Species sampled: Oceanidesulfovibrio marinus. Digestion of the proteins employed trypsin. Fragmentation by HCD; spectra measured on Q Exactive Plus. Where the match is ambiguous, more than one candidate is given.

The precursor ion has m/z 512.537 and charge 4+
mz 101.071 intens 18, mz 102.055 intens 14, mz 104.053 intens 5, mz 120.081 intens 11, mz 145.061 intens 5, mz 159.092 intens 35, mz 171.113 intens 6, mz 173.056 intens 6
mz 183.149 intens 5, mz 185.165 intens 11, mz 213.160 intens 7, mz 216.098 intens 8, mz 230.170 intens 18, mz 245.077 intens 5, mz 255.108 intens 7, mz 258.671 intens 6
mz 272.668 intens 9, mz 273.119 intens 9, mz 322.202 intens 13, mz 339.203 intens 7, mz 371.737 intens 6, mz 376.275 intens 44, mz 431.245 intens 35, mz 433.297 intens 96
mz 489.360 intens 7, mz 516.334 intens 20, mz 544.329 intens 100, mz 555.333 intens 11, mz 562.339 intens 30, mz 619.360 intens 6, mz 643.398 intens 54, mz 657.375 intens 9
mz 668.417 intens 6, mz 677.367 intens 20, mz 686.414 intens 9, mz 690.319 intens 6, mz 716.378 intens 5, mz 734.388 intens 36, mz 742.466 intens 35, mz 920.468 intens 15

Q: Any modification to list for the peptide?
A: Yes. To report: a TMT 6/10/11-plex tag on the N-terminus and a TMT 6/10/11-plex tag on K15.

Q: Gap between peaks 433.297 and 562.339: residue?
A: It works out to 129.042, which fits glutamate (E) (residue mass 129.043).

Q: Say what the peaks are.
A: b3 (544.33), y2 (433.30), b4 (643.40), y1 (376.28), y5 (734.39), b2 (431.25), Imm-W (159.09), b5 (742.47), y3 (562.34), a3 (516.33), y4 (677.37), tag ion (230.17), Imm-Q (101.07), y6 (920.47), Imm-E (102.06), internal IV-CO (185.17), internal GSQ (273.12), y3-H2O++ (272.67), internal SQ (216.10), internal IV (213.16), internal GSQ-H2O (255.11), internal GD (173.06), internal LG (171.11), internal GS (145.06), internal DE (245.08), y5-H2O (716.38)

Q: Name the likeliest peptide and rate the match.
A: [+229.1629]-SNIVVLGSQWGDEGK[+229.1629]
How sure: 99%

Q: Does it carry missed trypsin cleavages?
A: None.

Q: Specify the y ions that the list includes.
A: y1, y2, y3, y4, y5 and y6.